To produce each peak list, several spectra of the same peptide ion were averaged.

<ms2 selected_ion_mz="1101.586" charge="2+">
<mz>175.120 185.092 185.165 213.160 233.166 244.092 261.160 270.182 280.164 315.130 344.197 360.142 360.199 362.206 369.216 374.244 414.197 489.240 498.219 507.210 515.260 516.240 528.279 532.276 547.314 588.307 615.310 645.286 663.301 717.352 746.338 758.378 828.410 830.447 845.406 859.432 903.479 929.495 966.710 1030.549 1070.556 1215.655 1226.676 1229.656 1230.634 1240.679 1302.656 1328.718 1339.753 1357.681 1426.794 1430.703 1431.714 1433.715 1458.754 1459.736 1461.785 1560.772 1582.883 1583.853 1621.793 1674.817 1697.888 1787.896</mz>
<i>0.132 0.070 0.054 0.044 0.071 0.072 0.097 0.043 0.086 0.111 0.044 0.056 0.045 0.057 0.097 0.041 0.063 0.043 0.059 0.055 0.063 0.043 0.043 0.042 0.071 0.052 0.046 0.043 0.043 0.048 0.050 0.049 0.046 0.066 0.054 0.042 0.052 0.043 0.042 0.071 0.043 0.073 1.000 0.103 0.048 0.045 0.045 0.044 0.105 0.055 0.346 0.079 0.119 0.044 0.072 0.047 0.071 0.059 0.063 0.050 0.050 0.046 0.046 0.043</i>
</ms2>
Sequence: IFTE[Methyl]DGVSIPVTVIEVEANR (85%); else IFTED[Methyl]GVSIPVTVIEVEANR (10%)
The peaks do not settle the modification site.
Modifications: methylation on E4
Molecular formula: C98H160N24O33
Calculated mass: 2201.1580 Da
Bonds covered: 15 of 19
Species: Escherichia coli
Annotated peaks (first sequence): y11 (1226.676), y13 (1426.794), y1 (175.120), EAN internal (315.130), y12 (1339.753), b2 (261.160), y9 (1030.549), a2 (233.166), y7 (830.447), y15 (1582.883), VEAN internal (414.197), b3 (362.206), TE[Methyl]D internal (360.142), FTE[Methyl]D internal (507.210), VI-CO internal (185.165), b8-H2O (845.406), y5 (588.307), b7-H2O (758.378), y6 (717.352), y16 (1697.888), y3 (360.199), b3-H2O (344.197), VI internal (213.160), y8 (929.495), y4 (489.240)

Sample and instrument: Taxon: Escherichia coli. Fragmentation = HCD.